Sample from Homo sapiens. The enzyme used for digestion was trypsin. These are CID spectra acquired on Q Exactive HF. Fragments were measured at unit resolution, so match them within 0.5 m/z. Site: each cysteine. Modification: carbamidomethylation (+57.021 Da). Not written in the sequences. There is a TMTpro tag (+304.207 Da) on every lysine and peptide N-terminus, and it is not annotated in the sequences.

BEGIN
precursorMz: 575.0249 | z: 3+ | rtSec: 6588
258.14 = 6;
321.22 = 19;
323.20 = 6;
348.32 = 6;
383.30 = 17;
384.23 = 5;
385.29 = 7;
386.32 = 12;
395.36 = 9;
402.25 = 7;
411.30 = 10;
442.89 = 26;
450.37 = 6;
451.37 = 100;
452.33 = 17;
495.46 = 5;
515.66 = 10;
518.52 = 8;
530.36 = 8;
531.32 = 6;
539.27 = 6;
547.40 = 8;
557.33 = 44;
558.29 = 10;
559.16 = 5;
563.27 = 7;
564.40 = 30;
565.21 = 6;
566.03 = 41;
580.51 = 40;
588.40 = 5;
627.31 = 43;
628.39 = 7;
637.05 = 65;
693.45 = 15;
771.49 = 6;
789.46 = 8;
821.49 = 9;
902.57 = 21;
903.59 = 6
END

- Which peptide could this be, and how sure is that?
  LGINSLQELK
Conf.: strong

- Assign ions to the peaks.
  386.32 b5-18(2+) | 395.36 b5(2+) | 411.30 y4(2+) | 442.89 b6-18(2+) | 451.37 y1 | 452.33 y1 isotope | 515.66 b7(2+) | 547.40 y2-17 | 564.40 y2 | 565.21 y2 isotope | 580.51 b8(2+) | 588.40 b3 | 637.05 b9(2+) | 693.45 y3 | 771.49 b5-18 | 789.46 b5 | 821.49 y4 | 902.57 b6 | 903.59 b6 isotope

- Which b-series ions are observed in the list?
  b3, b5, b6, b7, b8 and b9.

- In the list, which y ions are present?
  y1, y2, y3 and y4.